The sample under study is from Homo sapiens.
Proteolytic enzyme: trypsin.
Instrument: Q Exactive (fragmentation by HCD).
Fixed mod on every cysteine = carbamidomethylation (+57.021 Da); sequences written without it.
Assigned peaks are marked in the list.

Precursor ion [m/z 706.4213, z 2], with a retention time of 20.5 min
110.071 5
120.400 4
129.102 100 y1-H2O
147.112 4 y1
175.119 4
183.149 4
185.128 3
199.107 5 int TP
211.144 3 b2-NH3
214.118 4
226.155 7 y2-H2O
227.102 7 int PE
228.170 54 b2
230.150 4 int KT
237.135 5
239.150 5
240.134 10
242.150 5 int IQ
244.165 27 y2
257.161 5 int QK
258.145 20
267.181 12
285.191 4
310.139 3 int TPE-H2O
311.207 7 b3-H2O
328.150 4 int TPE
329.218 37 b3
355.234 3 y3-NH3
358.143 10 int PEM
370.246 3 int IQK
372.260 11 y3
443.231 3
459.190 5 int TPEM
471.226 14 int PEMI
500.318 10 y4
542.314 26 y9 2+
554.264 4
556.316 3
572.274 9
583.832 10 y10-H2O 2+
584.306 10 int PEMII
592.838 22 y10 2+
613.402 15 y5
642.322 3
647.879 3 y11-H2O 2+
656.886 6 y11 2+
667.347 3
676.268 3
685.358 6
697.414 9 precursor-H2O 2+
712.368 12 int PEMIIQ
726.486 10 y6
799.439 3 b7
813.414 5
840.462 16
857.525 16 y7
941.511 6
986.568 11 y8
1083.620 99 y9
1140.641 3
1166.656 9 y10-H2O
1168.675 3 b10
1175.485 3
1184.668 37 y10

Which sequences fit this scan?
{"VKTPEMIIQKPK": 0.99}

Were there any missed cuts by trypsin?
1, on the C-terminal side of K2.

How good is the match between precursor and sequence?
Using the theoretical m/z of 706.4207, one obtains an error of +0.8 ppm.

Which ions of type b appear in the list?
b2, b3, b7 and b10.

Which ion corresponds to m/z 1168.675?
m/z 1168.675 represents b10, namely the first 10 residues (VKTPEMIIQK), charge 1+.